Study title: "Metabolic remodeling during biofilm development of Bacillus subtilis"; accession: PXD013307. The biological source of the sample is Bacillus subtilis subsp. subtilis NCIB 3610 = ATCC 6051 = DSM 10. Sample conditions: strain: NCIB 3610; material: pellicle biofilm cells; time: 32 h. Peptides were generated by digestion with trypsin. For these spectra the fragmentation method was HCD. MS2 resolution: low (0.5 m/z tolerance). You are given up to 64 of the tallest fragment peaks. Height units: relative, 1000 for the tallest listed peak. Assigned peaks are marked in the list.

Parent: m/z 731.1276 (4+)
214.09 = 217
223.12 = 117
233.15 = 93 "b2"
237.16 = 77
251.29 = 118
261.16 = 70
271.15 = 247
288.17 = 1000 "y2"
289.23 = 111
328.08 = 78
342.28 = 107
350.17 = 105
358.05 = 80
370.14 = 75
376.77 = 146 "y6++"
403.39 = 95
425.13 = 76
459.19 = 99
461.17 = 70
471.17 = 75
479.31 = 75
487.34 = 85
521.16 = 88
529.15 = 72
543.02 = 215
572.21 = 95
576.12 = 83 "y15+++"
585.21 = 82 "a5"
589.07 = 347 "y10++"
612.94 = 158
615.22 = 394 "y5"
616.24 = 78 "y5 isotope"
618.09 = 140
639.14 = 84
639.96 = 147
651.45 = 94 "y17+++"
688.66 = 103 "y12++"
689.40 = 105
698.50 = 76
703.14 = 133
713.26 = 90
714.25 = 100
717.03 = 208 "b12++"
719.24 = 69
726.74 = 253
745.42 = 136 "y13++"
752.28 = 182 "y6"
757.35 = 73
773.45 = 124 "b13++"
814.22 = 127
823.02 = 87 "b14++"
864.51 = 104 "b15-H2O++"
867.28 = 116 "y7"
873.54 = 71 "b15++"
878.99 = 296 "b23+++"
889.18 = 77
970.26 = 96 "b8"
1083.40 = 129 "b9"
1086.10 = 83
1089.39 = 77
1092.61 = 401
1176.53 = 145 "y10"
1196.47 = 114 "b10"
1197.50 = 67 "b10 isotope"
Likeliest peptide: MTDQHLEDLIVHIVTPLVDHPDDIR
Reliability: confident
Monoisotopic mass: 2920.4753 Da; Precursor mass error: +2.1 ppm; Explained intensity: 48%; Cleavages seen: 12 of 24; Organism: Bacillus subtilis; Observed mass: 2920.481 Da; Order not fixed by the main ion series: M1-T2, D3-D8, V11-H12, P16-V18, P21-D23, I24-R25